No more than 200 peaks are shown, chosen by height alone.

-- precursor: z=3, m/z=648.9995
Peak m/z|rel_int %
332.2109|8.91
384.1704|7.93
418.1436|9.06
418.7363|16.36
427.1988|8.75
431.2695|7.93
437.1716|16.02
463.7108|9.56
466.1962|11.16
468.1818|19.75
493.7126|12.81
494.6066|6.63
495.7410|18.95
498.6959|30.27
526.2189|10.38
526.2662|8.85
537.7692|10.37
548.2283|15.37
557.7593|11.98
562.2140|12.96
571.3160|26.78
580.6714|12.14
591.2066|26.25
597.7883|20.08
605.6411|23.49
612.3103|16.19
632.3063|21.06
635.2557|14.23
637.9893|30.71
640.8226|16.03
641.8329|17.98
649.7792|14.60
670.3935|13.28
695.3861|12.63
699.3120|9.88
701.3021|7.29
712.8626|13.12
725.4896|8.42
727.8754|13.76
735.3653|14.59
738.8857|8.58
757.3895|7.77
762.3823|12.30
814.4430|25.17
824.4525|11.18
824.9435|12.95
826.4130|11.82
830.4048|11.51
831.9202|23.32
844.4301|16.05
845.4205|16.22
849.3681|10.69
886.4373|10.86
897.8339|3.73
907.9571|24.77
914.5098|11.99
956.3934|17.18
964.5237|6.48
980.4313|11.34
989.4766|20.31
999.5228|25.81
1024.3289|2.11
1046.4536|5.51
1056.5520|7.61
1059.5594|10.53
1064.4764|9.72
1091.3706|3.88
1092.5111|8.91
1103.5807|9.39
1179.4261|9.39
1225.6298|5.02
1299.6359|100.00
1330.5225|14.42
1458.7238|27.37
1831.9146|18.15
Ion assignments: y8 = 844.43, y13 = 1458.72, y17 = 1831.91, b8²⁺ = 418.74, b9 +Q = 964.52, b13²⁺ = 738.89, y10-NH3 = 1092.51, y17-NH3²⁺ = 907.96
Possible peptides:
1) INATSHVIQHPMFGAGHK | highly likely, 90%
Theoretical neutral mass: 1943.9788 Da; Error: -1.1 ppm; Share of listed intensity explained: 11%; Cleavages seen: 6 of 17; Protein match: Dual E2 ubiquitin-conjugating enzyme/E3 ubiquitin-protein ligase BIRC6 (Birc6, O88738); Residues the ladder does not order: N2-S5, H6-I8, P11-F13, G14-K18

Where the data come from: The sample was sourced from Mus musculus. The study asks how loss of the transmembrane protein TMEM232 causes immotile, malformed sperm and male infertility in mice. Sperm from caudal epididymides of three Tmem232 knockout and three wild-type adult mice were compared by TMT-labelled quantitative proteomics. Sperm lysed in 8 M urea with protease inhibitors, sonicated, BCA-quantified, trypsin-digested, TMT-labelled; UPLC coupled to timsTOF Pro; MaxQuant search against UniProt mouse. Sample details: material: sperm from caudal epididymis; time: 8 weeks old; multiplexed genotypes: Tmem232 knockout and wild type. The proteins underwent trypsin digestion. Instrument of acquisition: timsTOF Pro. Multiply charged fragments may be listed at their singly charged m/z, since the data were charge-deconvoluted.